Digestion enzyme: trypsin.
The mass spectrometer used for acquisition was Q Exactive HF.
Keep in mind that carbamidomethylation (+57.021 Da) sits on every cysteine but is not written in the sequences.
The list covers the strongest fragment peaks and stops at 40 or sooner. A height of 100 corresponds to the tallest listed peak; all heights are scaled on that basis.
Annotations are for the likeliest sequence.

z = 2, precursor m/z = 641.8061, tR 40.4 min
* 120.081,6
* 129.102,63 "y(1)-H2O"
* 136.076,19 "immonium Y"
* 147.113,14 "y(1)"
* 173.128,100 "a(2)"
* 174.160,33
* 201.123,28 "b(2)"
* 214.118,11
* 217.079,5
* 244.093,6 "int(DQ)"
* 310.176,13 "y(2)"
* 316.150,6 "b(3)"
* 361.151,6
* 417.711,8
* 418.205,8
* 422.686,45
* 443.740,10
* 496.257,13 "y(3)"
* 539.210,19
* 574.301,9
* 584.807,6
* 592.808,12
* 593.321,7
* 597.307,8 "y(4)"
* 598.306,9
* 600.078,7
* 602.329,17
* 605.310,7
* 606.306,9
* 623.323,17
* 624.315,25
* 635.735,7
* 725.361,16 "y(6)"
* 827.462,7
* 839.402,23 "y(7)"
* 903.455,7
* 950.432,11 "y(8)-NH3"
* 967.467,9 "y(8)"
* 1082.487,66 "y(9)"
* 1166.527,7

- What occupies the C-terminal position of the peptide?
  K, lysine.

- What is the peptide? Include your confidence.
  TVDQNGATWYK, probability 0.99